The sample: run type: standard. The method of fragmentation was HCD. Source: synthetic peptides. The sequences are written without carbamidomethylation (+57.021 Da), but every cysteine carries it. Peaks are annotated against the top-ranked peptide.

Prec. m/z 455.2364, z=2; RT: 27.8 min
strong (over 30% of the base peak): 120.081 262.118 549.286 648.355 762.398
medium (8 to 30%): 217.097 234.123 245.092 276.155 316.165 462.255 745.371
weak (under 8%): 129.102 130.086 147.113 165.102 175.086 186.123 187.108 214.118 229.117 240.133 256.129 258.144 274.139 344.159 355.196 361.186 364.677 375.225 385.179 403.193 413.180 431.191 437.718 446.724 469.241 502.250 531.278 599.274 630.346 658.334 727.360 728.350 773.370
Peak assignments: imm(F) (120.081); y1-H2O (129.102); y1-NH3 (130.086); y1 (147.113); internal-NV-CO (186.123); internal-VS (187.108); internal-NV (214.118); internal-VE (229.117); a2 (234.123); b2-NH3 (245.092); internal-VSS-H2O (256.129); y2-H2O (258.144); b2 (262.118); internal-VSS (274.139); y2 (276.155); y6-NH3^2 (316.165); b3-NH3 (344.159); b3 (361.186); y3 (375.225); b4-NH3 (431.191); p-NH3^2 (446.724); y4 (462.255); y5-H2O (531.278); y5 (549.286); y6-H2O (630.346); y6 (648.355); y7-NH3 (745.371); y7 (762.398)
Match: FNVSSVEK [confident, 99%]
Mods: none
Mass error: -2.3 ppm
Intensity explained: 90%